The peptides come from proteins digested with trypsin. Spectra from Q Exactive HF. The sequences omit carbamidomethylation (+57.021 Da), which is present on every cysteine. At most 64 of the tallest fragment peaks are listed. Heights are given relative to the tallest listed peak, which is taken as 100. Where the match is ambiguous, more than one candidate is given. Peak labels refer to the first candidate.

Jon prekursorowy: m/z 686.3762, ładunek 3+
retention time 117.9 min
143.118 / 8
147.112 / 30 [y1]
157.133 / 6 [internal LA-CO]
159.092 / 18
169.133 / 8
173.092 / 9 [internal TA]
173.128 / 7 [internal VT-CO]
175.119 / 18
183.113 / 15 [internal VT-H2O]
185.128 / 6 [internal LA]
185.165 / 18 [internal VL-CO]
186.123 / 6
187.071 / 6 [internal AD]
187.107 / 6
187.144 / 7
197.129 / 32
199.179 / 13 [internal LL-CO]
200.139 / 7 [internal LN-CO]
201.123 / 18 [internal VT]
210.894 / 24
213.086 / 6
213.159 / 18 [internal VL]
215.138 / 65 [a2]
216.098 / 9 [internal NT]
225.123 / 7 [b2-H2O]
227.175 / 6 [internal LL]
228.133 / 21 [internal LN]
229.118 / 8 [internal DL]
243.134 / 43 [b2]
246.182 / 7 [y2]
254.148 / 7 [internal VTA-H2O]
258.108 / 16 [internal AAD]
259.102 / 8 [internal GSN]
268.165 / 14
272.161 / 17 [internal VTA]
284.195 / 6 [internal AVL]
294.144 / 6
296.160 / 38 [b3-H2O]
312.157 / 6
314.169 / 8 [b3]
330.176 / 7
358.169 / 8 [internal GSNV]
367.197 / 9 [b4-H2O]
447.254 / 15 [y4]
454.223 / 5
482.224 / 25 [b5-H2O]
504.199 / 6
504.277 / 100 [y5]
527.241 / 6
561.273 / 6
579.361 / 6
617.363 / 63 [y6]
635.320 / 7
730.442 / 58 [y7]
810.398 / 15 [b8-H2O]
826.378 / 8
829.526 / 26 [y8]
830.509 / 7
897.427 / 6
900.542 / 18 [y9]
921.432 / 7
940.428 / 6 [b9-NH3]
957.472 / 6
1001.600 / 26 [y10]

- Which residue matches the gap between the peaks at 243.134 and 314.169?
  The observed gap, 71.035, agrees with the residue mass of alanine (A), 71.037.

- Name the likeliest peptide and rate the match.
  ELAADLNTEVTAVLLGSNVK
Probability correct: 0.99

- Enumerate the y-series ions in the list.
  y1, y2, y4, y5, y6, y7, y8, y9 and y10.

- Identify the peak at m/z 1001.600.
  m/z 1001.600 is y10: the last 10 residues (TAVLLGSNVK), charge 1+.

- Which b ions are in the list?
  b2 and b3.